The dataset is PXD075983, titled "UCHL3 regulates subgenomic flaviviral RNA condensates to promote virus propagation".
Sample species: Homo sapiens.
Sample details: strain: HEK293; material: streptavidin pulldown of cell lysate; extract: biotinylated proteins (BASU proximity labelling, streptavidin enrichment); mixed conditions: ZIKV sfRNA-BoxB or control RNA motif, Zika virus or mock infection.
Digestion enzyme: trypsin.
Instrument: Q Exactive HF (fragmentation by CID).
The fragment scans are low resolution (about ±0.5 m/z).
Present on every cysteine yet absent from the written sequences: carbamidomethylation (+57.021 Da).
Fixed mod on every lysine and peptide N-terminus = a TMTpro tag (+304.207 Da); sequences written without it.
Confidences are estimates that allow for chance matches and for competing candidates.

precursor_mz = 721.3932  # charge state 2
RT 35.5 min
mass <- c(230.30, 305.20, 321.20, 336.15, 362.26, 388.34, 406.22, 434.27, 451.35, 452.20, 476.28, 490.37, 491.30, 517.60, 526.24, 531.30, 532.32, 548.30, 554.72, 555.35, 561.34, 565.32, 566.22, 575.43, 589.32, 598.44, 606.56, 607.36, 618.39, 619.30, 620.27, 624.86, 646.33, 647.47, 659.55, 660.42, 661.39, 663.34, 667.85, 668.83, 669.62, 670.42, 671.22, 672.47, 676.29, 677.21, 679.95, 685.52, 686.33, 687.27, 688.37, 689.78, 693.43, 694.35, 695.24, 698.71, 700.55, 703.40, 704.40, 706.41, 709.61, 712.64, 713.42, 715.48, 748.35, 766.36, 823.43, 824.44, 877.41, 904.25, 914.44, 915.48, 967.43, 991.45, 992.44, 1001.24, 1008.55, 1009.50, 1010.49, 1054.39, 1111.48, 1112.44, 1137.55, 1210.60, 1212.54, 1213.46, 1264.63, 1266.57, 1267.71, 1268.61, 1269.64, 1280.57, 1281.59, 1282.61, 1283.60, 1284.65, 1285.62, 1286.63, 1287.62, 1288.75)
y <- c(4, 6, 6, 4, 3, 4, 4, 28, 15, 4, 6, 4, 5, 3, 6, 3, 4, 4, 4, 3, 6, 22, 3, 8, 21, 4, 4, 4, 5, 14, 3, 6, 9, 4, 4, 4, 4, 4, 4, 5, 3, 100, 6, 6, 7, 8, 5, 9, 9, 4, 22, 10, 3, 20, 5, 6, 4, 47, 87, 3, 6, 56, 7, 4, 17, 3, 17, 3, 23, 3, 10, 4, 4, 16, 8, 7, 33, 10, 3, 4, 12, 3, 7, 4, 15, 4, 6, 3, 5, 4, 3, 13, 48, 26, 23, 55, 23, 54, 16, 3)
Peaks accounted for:
- 451.35: y1
- 565.32: y2
- 694.35: y3
- 823.43: y4
- 476.28: y5++
- 1008.55: y6
- 434.27: b1
- 491.30: b2
- 619.30: b3
- 748.35: b4
- 877.41: b5
- 991.45: b6
- 548.30: y2-NH3
- 406.22: a1
- 712.64: parent-H2O++
- 452.20: y1 isotope
- 566.22: y2 isotope
- 620.27: b3 isotope
- 695.24: y3 isotope
- 824.44: y4 isotope
- 992.44: b6 isotope
- 1009.50: y6 isotope
Proposed peptides: {"EGQEENK": "99%"}
Modifications: only the fixed ones | Calculated monoisotopic mass: 1440.7706 Da | Error: +0.9 ppm | Matched intensity: 27% | Bond coverage: 6 of 6 | Taxon: Homo sapiens